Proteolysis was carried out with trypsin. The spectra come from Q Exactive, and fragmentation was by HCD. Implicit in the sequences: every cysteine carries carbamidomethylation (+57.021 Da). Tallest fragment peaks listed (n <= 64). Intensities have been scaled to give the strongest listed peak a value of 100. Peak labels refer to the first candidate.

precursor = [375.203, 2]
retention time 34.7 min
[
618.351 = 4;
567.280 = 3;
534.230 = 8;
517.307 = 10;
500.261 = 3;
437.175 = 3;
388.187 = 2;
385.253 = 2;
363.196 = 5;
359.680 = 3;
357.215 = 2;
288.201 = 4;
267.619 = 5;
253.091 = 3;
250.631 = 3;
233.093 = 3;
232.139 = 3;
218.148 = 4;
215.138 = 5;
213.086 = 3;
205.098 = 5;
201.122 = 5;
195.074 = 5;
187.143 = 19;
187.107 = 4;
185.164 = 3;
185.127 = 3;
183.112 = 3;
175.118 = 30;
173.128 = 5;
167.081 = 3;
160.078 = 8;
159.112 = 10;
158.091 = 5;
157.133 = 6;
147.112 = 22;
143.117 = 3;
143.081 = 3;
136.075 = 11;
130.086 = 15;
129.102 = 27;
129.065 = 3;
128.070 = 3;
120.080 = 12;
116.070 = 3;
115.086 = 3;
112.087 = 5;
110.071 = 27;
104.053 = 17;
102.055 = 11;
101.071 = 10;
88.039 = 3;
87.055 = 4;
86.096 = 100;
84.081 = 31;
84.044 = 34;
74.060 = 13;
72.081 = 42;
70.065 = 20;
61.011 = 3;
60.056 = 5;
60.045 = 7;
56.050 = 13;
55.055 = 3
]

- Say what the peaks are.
  y1 175.118; y2 288.201; y5 517.307; y6 618.351; b2 233.093; y1-NH3 158.091; a2 205.098; imm S 60.045; imm T 74.060; imm L/I 86.096; imm M 104.053; imm R-NH3 112.087

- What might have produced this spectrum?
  {"MTSAALR": "85%"}

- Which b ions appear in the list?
  b2.

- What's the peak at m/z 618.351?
  At m/z 618.351 the ion is y6, which denotes the last 6 residues (TSAALR), charge 1+.

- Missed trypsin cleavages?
  None were missed.

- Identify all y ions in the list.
  y1, y2, y5 and y6.